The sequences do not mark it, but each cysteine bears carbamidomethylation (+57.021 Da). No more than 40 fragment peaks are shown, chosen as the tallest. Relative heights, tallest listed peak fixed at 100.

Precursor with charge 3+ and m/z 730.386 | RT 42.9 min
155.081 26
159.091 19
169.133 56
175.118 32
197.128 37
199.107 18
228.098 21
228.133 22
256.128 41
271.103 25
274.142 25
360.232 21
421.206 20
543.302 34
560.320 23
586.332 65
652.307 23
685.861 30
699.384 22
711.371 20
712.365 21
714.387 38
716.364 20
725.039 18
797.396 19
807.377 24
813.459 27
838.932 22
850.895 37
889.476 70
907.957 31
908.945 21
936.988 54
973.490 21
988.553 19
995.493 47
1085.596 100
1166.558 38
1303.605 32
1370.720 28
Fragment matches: y4 560.320, y7 +SQ(deam)I 889.476, y8 +V 988.553, y9 +P 1085.596, y9++ 543.302, y12 +PGM 1370.720, y12++ 685.861, b3 +SSV 274.142, b4 +F 421.206, b10 973.490, b3-H2O 256.128, int PVSQ(deam)IW 712.365, immonium W 159.091
Likeliest peptide: SSVFVTPTPGMPVSQ(deam)IWVQK - probable, 85% or anything else - outside chance, 15%
Modifications: deamidation on Q15 | Calculated mass: 2188.1238 Da | Matched intensity: 36%

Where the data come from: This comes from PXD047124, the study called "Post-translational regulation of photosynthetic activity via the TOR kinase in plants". Sample: Nicotiana benthamiana. Experimental condition: material: leaf; treatment: vehicle (DMSO). For digestion, trypsin was used. Run on Q Exactive, fragmented with HCD.